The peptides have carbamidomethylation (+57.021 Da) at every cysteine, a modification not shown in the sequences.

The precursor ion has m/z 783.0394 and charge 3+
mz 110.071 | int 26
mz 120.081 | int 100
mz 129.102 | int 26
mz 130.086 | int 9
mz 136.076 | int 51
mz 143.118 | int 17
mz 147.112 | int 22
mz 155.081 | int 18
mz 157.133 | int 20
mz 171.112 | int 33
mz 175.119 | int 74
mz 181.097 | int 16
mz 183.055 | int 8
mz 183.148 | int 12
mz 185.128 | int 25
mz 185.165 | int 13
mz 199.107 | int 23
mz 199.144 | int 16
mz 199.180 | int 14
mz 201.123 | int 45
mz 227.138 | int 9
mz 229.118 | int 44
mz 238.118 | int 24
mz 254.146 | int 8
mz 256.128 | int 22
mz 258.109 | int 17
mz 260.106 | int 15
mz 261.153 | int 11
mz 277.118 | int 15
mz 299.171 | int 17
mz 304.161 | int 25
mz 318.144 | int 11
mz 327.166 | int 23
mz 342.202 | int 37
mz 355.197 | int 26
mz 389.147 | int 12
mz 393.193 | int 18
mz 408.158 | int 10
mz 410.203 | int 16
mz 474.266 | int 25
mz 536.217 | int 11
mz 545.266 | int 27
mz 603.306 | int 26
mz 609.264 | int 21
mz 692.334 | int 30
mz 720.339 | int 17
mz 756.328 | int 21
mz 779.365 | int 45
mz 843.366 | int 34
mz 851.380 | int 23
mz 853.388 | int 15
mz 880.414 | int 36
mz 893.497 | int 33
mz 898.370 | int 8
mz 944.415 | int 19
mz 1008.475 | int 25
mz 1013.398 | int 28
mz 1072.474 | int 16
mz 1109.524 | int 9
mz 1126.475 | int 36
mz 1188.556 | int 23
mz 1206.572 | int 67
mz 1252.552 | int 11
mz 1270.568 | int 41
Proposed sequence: LAMQEFMILPTGATSFSEAM(ox)R 99%
Monoisotopic mass: 2346.1058 Da
Mass error: -4.0 ppm
Share of listed intensity explained: 50%
Precursor neutral mass: 2346.096 Da
Stretches of unproven order: L1-A2, M3-F6, P10-T11, G12-A13, S17-E18, A19-M20
Assignments: y1 at 175.12; y3 at 393.19; y5 at 609.26; y6 at 756.33; y7 at 843.37; y8 at 944.42; y10 at 1072.47; y12 at 1270.57; y13^2 at 692.33; b2 at 185.13; b6 at 720.34; b7 at 851.38; y5-CH4SO at 545.27; y7-CH4SO at 779.37; y8-CH4SO at 880.41; y10-CH4SO at 1008.48; y11-CH4SO at 1109.52; y12-CH4SO at 1206.57; y12-H2O at 1252.55; a2 at 157.13; internal-PTG-H2O at 238.12; internal-PTG at 256.13; internal-PTGA at 327.17; internal-MQE at 389.15; internal-EFM at 408.16; internal-MQEF at 536.22; Imm-F at 120.08

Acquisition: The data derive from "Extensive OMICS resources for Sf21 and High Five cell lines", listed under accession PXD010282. The study's record names Spodoptera frugiperda and Trichoplusia ni. Sample details: strain: Sf21; material: cells; extract: tryptic peptides, high pH reversed-phase prefractionated; method: MaxQuant Andromeda peak list, HCD FTMS. Proteolysis was carried out with trypsin. The software merged each recognised isotope cluster into one peak at charge 1.